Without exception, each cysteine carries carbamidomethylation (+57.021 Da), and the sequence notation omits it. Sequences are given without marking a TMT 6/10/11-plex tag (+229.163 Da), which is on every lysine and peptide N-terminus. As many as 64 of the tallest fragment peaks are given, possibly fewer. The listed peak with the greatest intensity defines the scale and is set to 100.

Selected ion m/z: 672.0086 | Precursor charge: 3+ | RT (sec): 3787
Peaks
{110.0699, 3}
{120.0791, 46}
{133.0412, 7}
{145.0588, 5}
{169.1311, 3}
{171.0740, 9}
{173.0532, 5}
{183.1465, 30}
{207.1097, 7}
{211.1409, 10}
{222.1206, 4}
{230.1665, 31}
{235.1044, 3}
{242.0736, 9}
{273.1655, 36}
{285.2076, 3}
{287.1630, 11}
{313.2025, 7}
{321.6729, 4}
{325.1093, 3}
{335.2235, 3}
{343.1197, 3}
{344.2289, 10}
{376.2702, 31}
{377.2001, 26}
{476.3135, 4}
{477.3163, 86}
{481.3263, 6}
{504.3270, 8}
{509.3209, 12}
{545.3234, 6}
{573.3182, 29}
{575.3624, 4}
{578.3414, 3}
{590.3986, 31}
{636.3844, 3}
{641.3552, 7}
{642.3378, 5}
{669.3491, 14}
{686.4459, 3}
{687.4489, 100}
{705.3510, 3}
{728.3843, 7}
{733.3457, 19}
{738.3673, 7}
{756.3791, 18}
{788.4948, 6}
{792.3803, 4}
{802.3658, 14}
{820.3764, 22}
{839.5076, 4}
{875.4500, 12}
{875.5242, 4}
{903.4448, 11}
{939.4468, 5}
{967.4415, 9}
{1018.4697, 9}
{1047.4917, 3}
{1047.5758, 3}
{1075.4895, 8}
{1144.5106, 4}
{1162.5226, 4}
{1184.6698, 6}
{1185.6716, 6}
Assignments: y_1 +K = 376.2702 | y_2 +T = 477.3163 | y_3 +I = 590.3986 | y_4 +P = 687.4489 | y_4++ = 344.2289 | y_5 +T = 788.4948 | y_6 +S = 875.5242 | y_8 +N(+0.98)G = 1047.5758 | b_1 +M(+15.99) = 377.2001 | b_3 +PV = 573.3182 | b_4 +C = 733.3457 | b_5 +S = 820.3764 | b_6 +F = 967.4415 | y_4-H2O++ = 335.2235 | b_3-CH4SO = 509.3209 | b_4-CH4SO = 669.3491 | b_5-CH4SO = 756.3791 | b_5-H2O = 802.3658 | b_6-CH4SO = 903.4448 | b_7-CH4SO = 1018.4697 | b_8-CH4SO = 1075.4895 | b_9-CH4SO = 1162.5226 | a_3 = 545.3234 | a_4 = 705.3510 | a_5 = 792.3803 | a_6 = 939.4468 | int. GS = 145.0588 | int. N(+0.98)G = 173.0532 | int. PI-CO = 183.1465 | int. SF-CO = 207.1097 | int. PI = 211.1409 | int. SF = 235.1044 | imm. F = 120.0791 | imm. C(cam) = 133.0412 | whole tag = 230.1665
Rank 1: M(+15.99)PVCSFN(+0.98)GSTPITK 0.95
Mods: oxidation on M1 and deamidation on N7
Calculated monoisotopic mass: 2013.0317 Da
Precursor error: -13.7 ppm
Explained intensity: 77%
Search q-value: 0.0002
Species: Mus musculus
Measured neutral mass: 2013.004 Da
Residues whose order the peaks leave open: P2-V3, N7-G8

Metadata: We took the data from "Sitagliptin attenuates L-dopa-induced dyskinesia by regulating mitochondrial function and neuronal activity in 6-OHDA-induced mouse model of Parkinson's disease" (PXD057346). Sample origin: Mus musculus. Sample details: run type: fraction series; material: striatum; mixed conditions: vehicle + L-dopa and sitagliptin + L-dopa; fraction: fraction 01. The protein sample was treated with trypsin for digestion. Fragment spectra were generated by HCD and measured on Orbitrap Exploris 240.